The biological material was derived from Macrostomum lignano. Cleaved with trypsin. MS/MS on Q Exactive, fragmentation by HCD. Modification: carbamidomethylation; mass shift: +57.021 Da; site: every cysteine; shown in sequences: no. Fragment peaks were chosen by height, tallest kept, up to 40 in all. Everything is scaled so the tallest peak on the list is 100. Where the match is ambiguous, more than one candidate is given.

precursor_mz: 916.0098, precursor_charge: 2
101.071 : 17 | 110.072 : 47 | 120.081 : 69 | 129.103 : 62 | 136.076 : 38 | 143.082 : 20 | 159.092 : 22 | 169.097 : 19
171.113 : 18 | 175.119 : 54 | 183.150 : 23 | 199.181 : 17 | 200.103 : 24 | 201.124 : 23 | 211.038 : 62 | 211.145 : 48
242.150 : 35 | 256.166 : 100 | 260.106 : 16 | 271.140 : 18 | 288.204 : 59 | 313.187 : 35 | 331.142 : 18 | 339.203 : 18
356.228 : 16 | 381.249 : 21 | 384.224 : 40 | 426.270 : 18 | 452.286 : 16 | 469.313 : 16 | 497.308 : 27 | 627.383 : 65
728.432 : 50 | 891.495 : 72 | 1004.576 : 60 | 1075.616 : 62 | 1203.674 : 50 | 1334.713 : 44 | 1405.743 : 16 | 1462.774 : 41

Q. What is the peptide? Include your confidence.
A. AALLGAMQALYTPLELR [99%]

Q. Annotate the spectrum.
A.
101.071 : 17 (immonium Q) | 110.072 : 47 (n/a) | 120.081 : 69 (n/a) | 129.103 : 62 (n/a) | 136.076 : 38 (immonium Y) | 143.082 : 20 (b2) | 159.092 : 22 (n/a) | 169.097 : 19 (n/a)
171.113 : 18 (internal-LG) | 175.119 : 54 (y1) | 183.150 : 23 (internal-PL-CO) | 199.181 : 17 (n/a) | 200.103 : 24 (internal-QA) | 201.124 : 23 (n/a) | 211.038 : 62 (n/a) | 211.145 : 48 (internal-PL)
242.150 : 35 (internal-LGA) | 256.166 : 100 (b3) | 260.106 : 16 (internal-MQ) | 271.140 : 18 (n/a) | 288.204 : 59 (y2) | 313.187 : 35 (internal-QAL) | 331.142 : 18 (internal-AMQ) | 339.203 : 18 (n/a)
356.228 : 16 (n/a) | 381.249 : 21 (n/a) | 384.224 : 40 (n/a) | 426.270 : 18 (b5) | 452.286 : 16 (n/a) | 469.313 : 16 (a6) | 497.308 : 27 (b6) | 627.383 : 65 (y5)
728.432 : 50 (y6) | 891.495 : 72 (y7) | 1004.576 : 60 (y8) | 1075.616 : 62 (y9) | 1203.674 : 50 (y10) | 1334.713 : 44 (y11) | 1405.743 : 16 (y12) | 1462.774 : 41 (y13)

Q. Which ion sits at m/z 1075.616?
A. The peak at m/z 1075.616 is assigned to y9, which represents the last 9 residues (ALYTPLELR), charge 1+.